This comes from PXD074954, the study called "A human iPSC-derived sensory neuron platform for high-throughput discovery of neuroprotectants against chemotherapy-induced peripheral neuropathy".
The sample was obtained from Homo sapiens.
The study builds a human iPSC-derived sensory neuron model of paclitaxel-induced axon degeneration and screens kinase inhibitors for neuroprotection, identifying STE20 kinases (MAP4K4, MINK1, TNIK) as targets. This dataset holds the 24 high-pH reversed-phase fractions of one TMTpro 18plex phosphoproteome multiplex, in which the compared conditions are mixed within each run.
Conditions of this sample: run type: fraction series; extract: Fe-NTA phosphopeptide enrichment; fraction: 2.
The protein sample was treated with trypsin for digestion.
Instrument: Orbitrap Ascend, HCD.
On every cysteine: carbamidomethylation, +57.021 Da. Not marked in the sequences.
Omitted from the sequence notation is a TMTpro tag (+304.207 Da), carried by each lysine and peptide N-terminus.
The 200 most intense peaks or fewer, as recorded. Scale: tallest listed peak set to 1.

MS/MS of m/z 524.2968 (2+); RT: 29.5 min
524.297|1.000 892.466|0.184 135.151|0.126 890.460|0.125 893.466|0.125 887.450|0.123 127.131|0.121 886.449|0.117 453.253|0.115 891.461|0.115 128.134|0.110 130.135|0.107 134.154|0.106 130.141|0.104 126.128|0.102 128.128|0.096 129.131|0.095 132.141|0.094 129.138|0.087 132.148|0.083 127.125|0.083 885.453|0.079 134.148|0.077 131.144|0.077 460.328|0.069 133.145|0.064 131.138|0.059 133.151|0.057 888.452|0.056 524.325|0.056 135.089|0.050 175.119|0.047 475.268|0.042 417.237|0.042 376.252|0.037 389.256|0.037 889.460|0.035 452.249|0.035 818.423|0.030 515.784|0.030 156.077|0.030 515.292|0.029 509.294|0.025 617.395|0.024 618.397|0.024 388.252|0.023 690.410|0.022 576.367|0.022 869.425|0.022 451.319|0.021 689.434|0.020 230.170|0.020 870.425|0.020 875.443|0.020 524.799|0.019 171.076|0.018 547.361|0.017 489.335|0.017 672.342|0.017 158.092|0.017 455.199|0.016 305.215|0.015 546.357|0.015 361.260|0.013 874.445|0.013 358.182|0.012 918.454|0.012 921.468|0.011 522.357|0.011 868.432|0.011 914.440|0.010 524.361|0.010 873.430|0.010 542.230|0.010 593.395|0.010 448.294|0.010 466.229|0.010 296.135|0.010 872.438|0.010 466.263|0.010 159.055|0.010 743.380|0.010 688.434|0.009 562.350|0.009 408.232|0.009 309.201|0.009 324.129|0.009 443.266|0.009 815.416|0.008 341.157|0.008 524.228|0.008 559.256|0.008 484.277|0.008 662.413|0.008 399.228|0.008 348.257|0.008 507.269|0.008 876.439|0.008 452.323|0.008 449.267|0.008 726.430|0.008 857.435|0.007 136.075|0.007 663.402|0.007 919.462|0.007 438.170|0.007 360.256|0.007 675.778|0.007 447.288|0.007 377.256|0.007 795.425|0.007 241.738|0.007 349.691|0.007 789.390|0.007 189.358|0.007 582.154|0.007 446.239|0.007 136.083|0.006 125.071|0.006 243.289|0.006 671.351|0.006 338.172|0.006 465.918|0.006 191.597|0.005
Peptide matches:
1) ALSNS(-h2o)NR	about even
Fragment matches:
reporter ion	126.128
reporter ion	127.125
reporter ion	127.131
reporter ion	128.128
reporter ion	128.134
reporter ion	129.131
reporter ion	129.138
reporter ion	130.135
reporter ion	130.141
reporter ion	131.138
reporter ion	131.144
reporter ion	132.141
reporter ion	132.148
reporter ion	133.145
reporter ion	133.151
reporter ion	134.148
reporter ion	134.154
reporter ion	135.151
y1-NH3	158.092
y1	175.119
intact tag	305.215
y3-NH3	341.157
a1	348.257
y3	358.182
b1	376.252
b1 13C	377.256
y4-NH3	455.199
b2	489.335
p-H2O²⁺	515.292
p-NH3²⁺	515.784
p²⁺	524.297
p²⁺ 13C	524.799
y5-NH3	542.230
y5	559.256
b3	576.367
a4	662.413
y6	672.342
b4	690.410